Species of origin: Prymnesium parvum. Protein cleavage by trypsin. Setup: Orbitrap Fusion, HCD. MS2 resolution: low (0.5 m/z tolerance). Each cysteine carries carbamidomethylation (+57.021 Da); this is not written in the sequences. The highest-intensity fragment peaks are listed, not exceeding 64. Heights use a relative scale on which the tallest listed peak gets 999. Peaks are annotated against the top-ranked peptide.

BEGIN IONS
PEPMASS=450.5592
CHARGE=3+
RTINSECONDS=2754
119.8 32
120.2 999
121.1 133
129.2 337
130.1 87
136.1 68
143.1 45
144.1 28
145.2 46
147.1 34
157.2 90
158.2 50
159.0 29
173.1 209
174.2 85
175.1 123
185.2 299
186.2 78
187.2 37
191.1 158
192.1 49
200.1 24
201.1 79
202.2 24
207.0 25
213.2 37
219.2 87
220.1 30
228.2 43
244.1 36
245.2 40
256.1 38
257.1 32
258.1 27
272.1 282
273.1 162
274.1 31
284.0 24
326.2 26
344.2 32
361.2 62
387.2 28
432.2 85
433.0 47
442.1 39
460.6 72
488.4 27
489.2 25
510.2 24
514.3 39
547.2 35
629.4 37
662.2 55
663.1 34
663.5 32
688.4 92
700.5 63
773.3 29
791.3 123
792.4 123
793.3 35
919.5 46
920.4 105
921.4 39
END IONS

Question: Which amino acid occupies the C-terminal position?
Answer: Arginine, written R.

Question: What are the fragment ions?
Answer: 120.2: imm(F); 191.1: a2; 175.1: y1; 791.3: y7; 688.4: b6; 157.2: y1-H2O; 219.2: b2; 432.2: y4; 201.1: b2-H2O; 361.2: y3; 662.2: y6; 919.5: y8; 547.2: y5; 344.2: y3-NH3; 773.3: y7-H2O

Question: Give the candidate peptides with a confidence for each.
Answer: FALVKEDDAGER
Assignment confidence: confident

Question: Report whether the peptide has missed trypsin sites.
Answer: Cleavage did not occur after K5; the total is 1.

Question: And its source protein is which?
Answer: Uncharacterized protein (AB1Y20_000018, A0AB34K4N4), residues 88 to 99.

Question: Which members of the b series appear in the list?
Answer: b2 and b6.

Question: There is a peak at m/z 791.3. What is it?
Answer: The peak at m/z 791.3 is assigned to y7, which represents the last 7 residues (EDDAGER), charge 1+.